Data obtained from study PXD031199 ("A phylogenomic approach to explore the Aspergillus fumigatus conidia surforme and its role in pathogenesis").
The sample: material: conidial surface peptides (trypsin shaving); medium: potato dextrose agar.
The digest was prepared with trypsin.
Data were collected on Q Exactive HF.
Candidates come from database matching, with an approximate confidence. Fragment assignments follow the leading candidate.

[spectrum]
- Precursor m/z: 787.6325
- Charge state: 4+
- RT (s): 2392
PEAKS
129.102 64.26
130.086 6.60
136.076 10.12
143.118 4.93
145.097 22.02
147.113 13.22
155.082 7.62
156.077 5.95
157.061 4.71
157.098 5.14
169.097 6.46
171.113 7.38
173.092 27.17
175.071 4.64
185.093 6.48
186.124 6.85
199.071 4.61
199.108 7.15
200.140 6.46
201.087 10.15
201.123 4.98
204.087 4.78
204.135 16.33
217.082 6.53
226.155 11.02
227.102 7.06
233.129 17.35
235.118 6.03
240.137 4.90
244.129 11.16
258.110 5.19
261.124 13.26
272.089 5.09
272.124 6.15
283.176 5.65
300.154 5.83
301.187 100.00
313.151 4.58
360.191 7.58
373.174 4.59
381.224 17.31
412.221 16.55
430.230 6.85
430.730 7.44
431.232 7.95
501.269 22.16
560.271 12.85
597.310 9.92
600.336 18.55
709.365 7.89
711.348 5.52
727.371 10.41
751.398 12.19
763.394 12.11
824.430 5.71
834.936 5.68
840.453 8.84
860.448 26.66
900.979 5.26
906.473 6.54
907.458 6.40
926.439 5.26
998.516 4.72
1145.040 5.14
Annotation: {"y(1)-H2O": 129.102, "y(1)-NH3": 130.086, "imm Y": 136.076, "GL-CO internal": 143.118, "y(1)": 147.113, "PG internal": 155.082, "SS-H2O internal": 157.061, "PS-CO internal": 157.098, "AP internal": 169.097, "GL internal": 171.113, "AE-CO internal": 173.092, "SS internal": 175.071, "PS internal": 185.093, "y(2)-H2O": 186.124, "DT-H2O internal": 199.071, "EP-CO internal": 199.108, "b(2)": 200.140, "AE internal": 201.087, "IS internal": 201.123, "y(2)": 204.135, "DT internal": 217.082, "EP internal": 227.102, "PY-CO internal": 233.129, "QE internal": 258.110, "PY internal": 261.124, "y(3)-H2O": 283.176, "EGL internal": 300.154, "y(3)": 301.187, "APSG internal": 313.151, "PYV internal": 360.191, "GLDS internal": 373.174, "y(4)-H2O": 412.221, "y(4)": 430.230, "y(8)(2+)": 430.730, "PYVA internal": 431.232, "y(5)": 501.269, "PYVAE internal": 560.271, "y(6)": 600.336, "b(8)-H2O": 709.365, "b(8)": 727.371, "y(7)": 763.394, "b(17)(2+)": 834.936, "b(9)": 840.453, "y(8)": 860.448, "b(11)": 998.516}
Assignment: KAPSGANTISAKQEGLDSSDTDNPYVAEPGK, probability 0.90
Mods: none; Monoisotopic mass: 3146.5004 Da; Explained intensity: 79%; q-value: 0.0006